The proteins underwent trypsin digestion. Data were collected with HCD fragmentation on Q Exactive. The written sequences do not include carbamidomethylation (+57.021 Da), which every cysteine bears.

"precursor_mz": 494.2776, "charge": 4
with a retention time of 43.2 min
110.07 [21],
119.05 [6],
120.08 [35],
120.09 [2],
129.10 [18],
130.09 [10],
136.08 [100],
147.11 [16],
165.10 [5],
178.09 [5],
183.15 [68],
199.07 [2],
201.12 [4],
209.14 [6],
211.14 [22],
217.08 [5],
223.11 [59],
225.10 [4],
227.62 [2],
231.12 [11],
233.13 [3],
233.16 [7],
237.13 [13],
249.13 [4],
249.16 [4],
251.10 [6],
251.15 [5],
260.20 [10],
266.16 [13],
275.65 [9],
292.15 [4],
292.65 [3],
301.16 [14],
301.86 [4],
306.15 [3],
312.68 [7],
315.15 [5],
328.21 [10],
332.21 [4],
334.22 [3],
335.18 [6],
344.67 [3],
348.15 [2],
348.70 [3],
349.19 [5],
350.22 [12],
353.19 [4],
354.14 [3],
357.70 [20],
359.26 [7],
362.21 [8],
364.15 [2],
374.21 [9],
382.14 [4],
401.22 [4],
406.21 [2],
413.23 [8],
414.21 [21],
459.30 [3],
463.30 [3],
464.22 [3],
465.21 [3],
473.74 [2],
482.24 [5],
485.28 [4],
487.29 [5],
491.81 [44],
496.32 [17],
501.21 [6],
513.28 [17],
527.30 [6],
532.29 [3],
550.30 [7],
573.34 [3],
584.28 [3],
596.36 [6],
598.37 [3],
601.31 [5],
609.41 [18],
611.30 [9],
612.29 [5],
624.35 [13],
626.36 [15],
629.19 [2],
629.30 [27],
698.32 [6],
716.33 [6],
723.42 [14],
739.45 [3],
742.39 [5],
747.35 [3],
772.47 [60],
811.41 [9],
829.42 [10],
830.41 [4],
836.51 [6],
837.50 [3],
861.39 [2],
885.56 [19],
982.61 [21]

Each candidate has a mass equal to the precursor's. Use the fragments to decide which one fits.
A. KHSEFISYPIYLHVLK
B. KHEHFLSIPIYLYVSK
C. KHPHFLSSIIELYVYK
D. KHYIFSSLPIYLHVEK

Candidate A, KHSEFISYPIYLHVLK.

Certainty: 99%
Peak identities: 147.11 [y1+ +K] | 260.20 [y2+ +L] | 359.26 [y3+ +V] | 496.32 [y4+ +H] | 609.41 [y5+ +L] | 772.47 [y6+ +Y] | 885.56 [y7+ +I] | 982.61 [y8+ +P] | 491.81 [y8++] | 328.21 [y8+++] | 573.34 [y9++ +Y] | 266.16 [b2+ +KH] | 353.19 [b3+ +S] | 482.24 [b4+ +E] | 629.30 [b5+ +F] | 315.15 [b5++] | 742.39 [b6+ +I] | 829.42 [b7+ +S] | 129.10 [y1-H2O+] | 130.09 [y1-NH3+] | 249.13 [b2-NH3+] | 335.18 [b3-H2O+] | 464.22 [b4-H2O+] | 465.21 [b4-NH3+] | 611.30 [b5-H2O+] | 306.15 [b5-H2O++] | 811.41 [b7-H2O+] | 406.21 [b7-H2O++] | 601.31 [a5+] | 183.15 [internal PI-CO] | 199.07 [internal SE-H2O] | 201.12 [internal IS] | 209.14 [internal HV-CO] | 211.14 [internal PI] | 217.08 [internal SE] | 223.11 [internal SY-CO] | 225.10 [internal HS] | 237.13 [internal HV] | 251.10 [internal SY] | 251.15 [internal LH] | 348.15 [internal SYP] | 350.22 [internal LHV] | 354.14 [internal HSE] | 364.15 [internal SEF] | 374.21 [internal YPI] | 414.21 [internal YLH] | 487.29 [internal PIYL] | 501.21 [internal HSEF] | 513.28 [internal YLHV] | 527.30 [internal IYLH] | 624.35 [internal PIYLH] | 723.42 [internal PIYLHV] | 110.07 [imm H] | 120.08 [imm F] | 136.08 [imm Y]